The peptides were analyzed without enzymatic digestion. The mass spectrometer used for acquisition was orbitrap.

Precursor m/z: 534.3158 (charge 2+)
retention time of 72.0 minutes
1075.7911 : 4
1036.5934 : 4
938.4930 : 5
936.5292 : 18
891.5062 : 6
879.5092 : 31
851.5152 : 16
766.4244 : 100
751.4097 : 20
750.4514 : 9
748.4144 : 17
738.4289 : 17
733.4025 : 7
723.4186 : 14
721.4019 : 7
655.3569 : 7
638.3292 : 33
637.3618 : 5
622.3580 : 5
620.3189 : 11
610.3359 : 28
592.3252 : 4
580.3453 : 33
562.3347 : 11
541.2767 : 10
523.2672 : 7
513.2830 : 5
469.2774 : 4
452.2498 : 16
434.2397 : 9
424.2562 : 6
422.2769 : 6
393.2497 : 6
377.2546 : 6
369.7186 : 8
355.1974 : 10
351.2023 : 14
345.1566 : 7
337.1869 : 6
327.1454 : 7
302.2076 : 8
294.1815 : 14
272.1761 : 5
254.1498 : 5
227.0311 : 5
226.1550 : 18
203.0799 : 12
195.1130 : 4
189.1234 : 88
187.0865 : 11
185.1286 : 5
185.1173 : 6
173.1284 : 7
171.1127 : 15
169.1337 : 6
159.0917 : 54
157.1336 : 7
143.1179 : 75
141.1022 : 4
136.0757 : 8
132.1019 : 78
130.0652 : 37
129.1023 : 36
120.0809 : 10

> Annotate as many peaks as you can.
b7 = 766.4244; y2 = 189.1234; y1 = 132.1019; imm W = 159.0917; b6 = 580.3453; PPVGTW internal = 638.3292; b8 = 879.5092; b9 = 936.5292; b2 = 226.1550; a7 = 738.4289; b7-H2O = 748.4144; a8 = 851.5152; PPVGT internal = 452.2498; y2-H2O = 171.1127; PPVG internal = 351.2023; PPV internal = 294.1815; b6-H2O = 562.3347; PVGTW internal = 541.2767; PVGT internal = 355.1974; y3 = 302.2076; GTW-H2O internal = 327.1454; GTW internal = 345.1566; b4 = 422.2769; PVG internal = 254.1498; PP internal = 195.1130

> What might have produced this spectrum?
KPPVGTWLGL, probability 99%

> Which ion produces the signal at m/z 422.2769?
The peak at m/z 422.2769 is assigned to b4, which represents the first 4 residues (KPPV), charge 1+.

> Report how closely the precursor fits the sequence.
Referenced to the computed m/z of 534.3160, the error is -0.4 ppm.

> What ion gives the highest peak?
m/z 766.4244 is b7: the first 7 residues (KPPVGTW), charge 1+.